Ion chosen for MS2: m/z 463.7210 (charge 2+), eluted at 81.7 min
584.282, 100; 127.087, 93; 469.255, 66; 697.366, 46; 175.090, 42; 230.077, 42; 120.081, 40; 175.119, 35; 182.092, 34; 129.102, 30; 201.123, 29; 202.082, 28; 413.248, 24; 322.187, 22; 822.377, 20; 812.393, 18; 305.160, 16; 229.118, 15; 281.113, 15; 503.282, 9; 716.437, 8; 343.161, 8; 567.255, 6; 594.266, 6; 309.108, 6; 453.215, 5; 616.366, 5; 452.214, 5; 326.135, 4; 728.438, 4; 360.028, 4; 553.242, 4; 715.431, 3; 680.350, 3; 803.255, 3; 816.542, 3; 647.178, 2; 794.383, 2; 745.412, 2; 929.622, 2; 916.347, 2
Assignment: NDIDFFR
Estimated confidence: high
Elemental formula: C42H59N11O13
Mass error: -2.1 ppm
Explained intensity: 59%
Bond coverage: 6 of 6
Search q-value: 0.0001
Precursor neutral mass: 925.427 Da
Peak identities: 584.282 (y4), 469.255 (y3), 697.366 (y5), 230.077 (b2), 120.081 (imm F), 175.119 (y1), 201.123 (int DI-CO), 202.082 (a2), 322.187 (y2), 812.393 (y6), 305.160 (y2-NH3), 229.118 (int DI), 343.161 (b3), 567.255 (y4-NH3), 326.135 (b3-NH3), 794.383 (y6-H2O)

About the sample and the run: The specimen is from Homo sapiens. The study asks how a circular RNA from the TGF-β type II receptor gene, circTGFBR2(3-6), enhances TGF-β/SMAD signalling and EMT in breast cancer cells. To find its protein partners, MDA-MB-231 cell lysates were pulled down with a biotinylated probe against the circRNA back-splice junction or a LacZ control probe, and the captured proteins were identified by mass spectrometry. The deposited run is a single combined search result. Experimental condition: strain: MDA-MB-231; material: cell lysate; extract: RNA pull-down with biotinylated antisense probe, on-bead tryptic digest. Cleaved with trypsin. How were the spectra acquired? On Orbitrap Exploris 480, using HCD.